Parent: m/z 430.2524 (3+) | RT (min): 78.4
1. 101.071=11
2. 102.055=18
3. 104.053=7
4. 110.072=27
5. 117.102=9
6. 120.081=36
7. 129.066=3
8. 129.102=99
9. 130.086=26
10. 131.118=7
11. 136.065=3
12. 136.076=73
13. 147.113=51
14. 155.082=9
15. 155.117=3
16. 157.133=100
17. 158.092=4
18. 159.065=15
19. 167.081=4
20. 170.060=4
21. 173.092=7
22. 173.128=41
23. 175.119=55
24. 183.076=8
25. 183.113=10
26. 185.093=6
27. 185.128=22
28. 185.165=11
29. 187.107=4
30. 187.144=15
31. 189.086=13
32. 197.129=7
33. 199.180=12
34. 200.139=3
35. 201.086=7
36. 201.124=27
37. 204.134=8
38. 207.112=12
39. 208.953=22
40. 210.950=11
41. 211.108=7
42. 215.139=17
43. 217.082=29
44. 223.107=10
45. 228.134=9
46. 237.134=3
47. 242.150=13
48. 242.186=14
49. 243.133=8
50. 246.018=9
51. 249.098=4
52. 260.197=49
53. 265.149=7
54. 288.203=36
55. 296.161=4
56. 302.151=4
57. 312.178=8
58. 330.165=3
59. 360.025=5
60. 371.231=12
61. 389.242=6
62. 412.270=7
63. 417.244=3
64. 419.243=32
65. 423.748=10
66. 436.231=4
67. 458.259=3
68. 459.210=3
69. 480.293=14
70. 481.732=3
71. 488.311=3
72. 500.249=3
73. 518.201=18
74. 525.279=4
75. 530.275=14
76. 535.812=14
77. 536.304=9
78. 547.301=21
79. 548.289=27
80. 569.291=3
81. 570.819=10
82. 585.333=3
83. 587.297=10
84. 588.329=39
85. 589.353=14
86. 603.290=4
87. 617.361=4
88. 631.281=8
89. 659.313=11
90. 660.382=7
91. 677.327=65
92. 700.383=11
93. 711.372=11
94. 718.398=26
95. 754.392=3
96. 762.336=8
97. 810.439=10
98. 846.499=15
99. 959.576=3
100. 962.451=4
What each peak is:
  147.113 y1 +K
  260.197 y2 +L
  389.242 y3 +E
  488.311 y4 +V
  589.353 y5 +T
  718.398 y6 +E
  846.499 y7 +K
  423.748 y7²⁺
  959.576 y8 +L
  480.293 y8²⁺
  588.329 y10²⁺ +SE
  201.124 b2 +LS
  330.165 b3 +E
  700.383 b6 +LKE
  129.102 y1-H2O
  130.086 y1-NH3
  242.186 y2-H2O
  371.231 y3-H2O
  535.812 y9-H2O²⁺
  536.304 y9-NH3²⁺
  183.113 b2-H2O
  173.128 a2
  458.259 internal SELK
  459.210 internal ETVE
  102.055 immonium E
Suggested sequence: LSELKETVELK
ID confidence: 0.99
Chemical formula: C57H101N13O20
Matched intensity: 34%
Backbone bonds with an ion: 10 of 10
Source protein: Golgin subfamily A member 2 (GOLGA2, Q08379)
Species: Homo sapiens

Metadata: Sample: Homo sapiens. Sample details: strain: primary erythroid progenitor (CFU-E) cells; material: whole cell lysate; clinical group: healthy donor; treatment: unstimulated, growth factor deprived; method: label-free LC-MS/MS, Q Exactive. Digested with trypsin. These are HCD spectra.